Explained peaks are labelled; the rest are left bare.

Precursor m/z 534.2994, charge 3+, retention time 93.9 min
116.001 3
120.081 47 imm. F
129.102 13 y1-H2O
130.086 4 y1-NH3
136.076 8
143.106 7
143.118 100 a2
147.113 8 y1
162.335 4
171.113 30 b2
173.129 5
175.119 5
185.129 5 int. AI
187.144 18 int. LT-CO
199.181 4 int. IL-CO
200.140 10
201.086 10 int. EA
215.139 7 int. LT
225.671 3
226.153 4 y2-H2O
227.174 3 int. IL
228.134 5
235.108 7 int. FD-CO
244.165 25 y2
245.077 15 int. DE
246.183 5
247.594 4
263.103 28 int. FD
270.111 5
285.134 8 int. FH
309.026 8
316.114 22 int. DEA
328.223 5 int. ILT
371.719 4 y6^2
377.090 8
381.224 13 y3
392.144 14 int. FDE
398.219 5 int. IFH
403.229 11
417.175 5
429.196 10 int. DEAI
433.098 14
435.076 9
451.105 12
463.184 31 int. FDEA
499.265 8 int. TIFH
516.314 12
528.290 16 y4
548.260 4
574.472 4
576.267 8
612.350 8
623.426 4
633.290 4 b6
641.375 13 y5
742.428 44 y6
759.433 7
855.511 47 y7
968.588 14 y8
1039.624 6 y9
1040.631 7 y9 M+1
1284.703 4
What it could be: {"AVFDEAILTIFHPK": "99%"}
Chemical formula: C77H117N17O20 | Theoretical neutral mass: 1599.8661 Da | Mass error: +6.4 ppm | Intensity explained: 77% | Bond coverage: 10 of 13 | Source protein: Rho-related GTP-binding protein RhoJ (RHOJ, Q9H4E5) | Protein's organism: Homo sapiens | Precursor neutral mass: 1599.876 Da | Order not fixed by the main ion series: A1-V2, F3-E5

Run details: This one is from Homo sapiens. The sample: material: anti-Flag immunoprecipitate from whole-cell lysate; extract: Flag affinity pull-down, SDS-PAGE gel bands. The enzyme used for digestion was trypsin. Mass spectrometer Q Exactive HF, fragmentation HCD.